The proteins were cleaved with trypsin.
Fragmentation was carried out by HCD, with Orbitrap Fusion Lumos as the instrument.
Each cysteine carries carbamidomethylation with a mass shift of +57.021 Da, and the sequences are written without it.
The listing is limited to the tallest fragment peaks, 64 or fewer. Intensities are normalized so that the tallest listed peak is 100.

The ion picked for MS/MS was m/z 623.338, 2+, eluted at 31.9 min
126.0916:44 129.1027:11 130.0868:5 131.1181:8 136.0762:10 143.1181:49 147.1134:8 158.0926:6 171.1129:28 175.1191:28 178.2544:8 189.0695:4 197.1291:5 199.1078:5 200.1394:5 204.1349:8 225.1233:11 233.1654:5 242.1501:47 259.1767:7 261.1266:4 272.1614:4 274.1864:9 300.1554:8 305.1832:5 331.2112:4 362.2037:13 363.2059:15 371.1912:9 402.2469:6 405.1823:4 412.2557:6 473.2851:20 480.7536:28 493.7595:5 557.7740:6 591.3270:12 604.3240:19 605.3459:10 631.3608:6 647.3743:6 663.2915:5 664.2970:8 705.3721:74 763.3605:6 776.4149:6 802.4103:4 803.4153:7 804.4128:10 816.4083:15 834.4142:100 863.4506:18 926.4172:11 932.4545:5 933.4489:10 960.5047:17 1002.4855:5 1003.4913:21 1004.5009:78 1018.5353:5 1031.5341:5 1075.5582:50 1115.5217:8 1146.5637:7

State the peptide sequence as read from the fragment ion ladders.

The uncharged mass of the precursor at m/z 623.338 (2+) is 1244.661 Da.

y ions, from the C-terminus, starting at water plus a proton (19.018):
y1 175.1191: +156.1013 = R
y2 274.1864: +99.0673 = V
y3 402.2469: +128.0605 = Q
y4 473.2851: +71.0382 = A
y5 604.3240: +131.0389 = M
y6 705.3721: +101.0481 = T
y7 834.4142: +129.0421 = E
y9 1075.5582: +241.1440 = a gap that could be L/I + Q
Final y -> MH+: 170.11 = a gap that could be A + V, or G + L/I

The b ladder begins at 1.007 (a proton) and is read from the N-terminus:
b2 171.1129: +170.1056 = a gap that could be A + V, or G + L/I
b3 242.1501: +71.0372 = A
b? 412.2557: +170.1056 = a gap that could be A + V, or G + L/I

Partial sequence: (170.1056 Da)A(170.1056 Da)ETMAQVR.

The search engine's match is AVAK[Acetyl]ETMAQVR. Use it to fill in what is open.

The gap of 170.1056 is AV, calculated 170.106.
The gap of 170.1056 is K[Acetyl], calculated 170.106.
The whole peptide comes to 1244.655 Da, against 1244.661 measured.

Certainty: 90%
Ion assignments: 175.12 y1 | 274.19 y2 | 402.25 y3 | 473.29 y4 | 604.32 y5 | 705.37 y6 | 834.41 y7 | 1075.56 y9 | 171.11 b2 | 242.15 b3 | 412.26 b4 | 158.09 y1-NH3 | 816.41 y7-H2O | 493.76 y8-H2O 2+ | 143.12 a2 | 272.16 int(K[Acetyl]E-CO) | 300.16 int(K[Acetyl]E) | 371.19 int(AK[Acetyl]E) | 126.09 Imm-K(ac)-NH3